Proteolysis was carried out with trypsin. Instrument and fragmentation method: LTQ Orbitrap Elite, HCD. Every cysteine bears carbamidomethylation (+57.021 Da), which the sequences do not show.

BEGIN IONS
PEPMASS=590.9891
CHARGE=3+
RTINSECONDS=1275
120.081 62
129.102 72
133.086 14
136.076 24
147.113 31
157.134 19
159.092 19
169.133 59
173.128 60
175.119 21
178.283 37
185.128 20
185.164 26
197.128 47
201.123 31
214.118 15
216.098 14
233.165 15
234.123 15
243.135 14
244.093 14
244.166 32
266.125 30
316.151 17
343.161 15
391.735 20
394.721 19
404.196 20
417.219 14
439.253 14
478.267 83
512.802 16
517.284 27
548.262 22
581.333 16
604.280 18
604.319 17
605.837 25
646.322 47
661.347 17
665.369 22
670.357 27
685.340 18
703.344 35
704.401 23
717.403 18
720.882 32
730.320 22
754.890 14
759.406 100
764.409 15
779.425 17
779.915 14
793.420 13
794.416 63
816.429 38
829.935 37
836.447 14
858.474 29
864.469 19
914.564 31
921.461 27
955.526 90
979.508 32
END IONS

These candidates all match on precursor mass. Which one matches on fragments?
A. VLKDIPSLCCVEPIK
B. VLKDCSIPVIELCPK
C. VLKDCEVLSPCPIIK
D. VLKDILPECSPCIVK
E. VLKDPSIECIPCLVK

Choice B (VLKDCSIPVIELCPK).

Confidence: 99%
Peak identities:
mz,ion
129.102,y1-H2O
147.113,y1
185.164,a2
244.166,y2
404.196,y3
439.253,b4-NH3
478.267,y8++
517.284,y4
646.322,y5
685.340,b6-H2O
703.344,b6
759.406,y6
816.429,b7
836.447,y14++
858.474,y7
955.526,y8
Probable co-eluting peptide: RMSPEEFTEIMNQR (3+, m/z 589.94): y1 175.119, y3 417.219, y4 548.262, y5 661.347, b6 730.320